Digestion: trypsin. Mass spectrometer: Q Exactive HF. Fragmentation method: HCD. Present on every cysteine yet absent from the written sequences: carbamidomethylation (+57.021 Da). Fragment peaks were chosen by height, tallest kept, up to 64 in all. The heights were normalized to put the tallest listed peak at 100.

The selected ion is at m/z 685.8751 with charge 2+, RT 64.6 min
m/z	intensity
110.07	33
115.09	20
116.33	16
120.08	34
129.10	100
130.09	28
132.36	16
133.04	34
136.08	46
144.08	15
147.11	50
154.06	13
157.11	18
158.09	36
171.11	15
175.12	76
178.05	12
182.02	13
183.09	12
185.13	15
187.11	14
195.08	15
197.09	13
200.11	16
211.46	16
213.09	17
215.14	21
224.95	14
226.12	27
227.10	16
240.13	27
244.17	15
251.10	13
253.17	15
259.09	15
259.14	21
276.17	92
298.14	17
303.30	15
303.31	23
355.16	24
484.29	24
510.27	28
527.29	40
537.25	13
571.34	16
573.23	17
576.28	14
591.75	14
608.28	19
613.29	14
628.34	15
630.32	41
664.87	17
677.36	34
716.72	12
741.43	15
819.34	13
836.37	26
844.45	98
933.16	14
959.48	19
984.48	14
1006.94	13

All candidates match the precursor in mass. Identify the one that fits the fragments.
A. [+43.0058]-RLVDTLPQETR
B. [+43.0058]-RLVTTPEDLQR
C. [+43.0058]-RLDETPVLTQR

A, namely [+43.0058]-RLVDTLPQETR. Count the b and y ions that match: 9 for A, 3 for B and 2 for C.

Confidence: probable, 90%
Fragment matches:
175.12 → y1
276.17 → y2
630.32 → y5
844.45 → y7
959.48 → y8
200.11 → b1
527.29 → b4
628.34 → b5
741.43 → b6
157.11 → y1-H2O
158.09 → y1-NH3
259.14 → y2-NH3
613.29 → y5-NH3
510.27 → b4-NH3
677.36 → precursor-NH3²⁺
355.16 → PQE internal